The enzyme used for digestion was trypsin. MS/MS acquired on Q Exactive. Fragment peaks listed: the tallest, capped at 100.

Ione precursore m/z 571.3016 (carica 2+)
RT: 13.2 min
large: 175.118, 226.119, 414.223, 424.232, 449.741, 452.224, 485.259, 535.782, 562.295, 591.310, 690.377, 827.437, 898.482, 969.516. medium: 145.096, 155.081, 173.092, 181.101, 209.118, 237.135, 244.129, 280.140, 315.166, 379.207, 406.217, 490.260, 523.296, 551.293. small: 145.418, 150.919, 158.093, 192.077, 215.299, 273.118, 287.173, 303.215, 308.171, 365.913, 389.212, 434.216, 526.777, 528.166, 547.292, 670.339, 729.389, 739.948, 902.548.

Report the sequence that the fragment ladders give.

Taking the precursor at m/z 571.3016 with its charge of 2+, we get a neutral mass of 1140.589 Da.

y series | from C-terminus | start H2O + H+ (19.018):
y1 175.118: +156.100 = R
y3 389.212: +214.094 = a gap that fits D + V (order open)
y4 490.260: +101.048 = T
y5 591.310: +101.050 = T
y6 690.377: +99.067 = V
y7 827.437: +137.060 = H
y8 898.482: +71.045 = A
y9 969.516: +71.034 = A
From: last y ion; to: whole peptide (MH+); difference: 172.08 = a gap that fits A + T (order open)

b series (read from the N-terminus; start 1.007, a proton):
b2 173.092: +172.085 = a gap that fits A + T (order open)
b3 244.129: +71.037 = A
b4 315.166: +71.037 = A
b5 452.224: +137.058 = H
b6 551.293: +99.069 = V

Result: <172.085>AAHVTT<214.094>R, incomplete where a mass is shown.

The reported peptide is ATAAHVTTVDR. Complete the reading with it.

The gap of 172.085 is AT, calculated 172.085.
The gap of 214.094 is VD, calculated 214.095.
Calculated mass 1140.589 Da; observed 1140.589 Da.

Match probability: 0.99
Interpreted peaks: y1 = 175.118; y3 = 389.212; y4 = 490.260; y5 = 591.310; y6 = 690.377; y7 = 827.437; y7²⁺ = 414.223; y8 = 898.482; y8²⁺ = 449.741; y9 = 969.516; y9²⁺ = 485.259; y10²⁺ = 535.782; b2 = 173.092; b3 = 244.129; b4 = 315.166; b5 = 452.224; b6 = 551.293; y1-NH3 = 158.093; y2-NH3 = 273.118; y10-H2O²⁺ = 526.777; b2-H2O = 155.081; b3-H2O = 226.119; b5-H2O = 434.216; a2 = 145.096; a4 = 287.173; a5 = 424.232; a6 = 523.296; p-H2O²⁺ = 562.295; int(HV) = 237.135; int(AAH) = 280.140; int(AHV) = 308.171; int(AAHV) = 379.207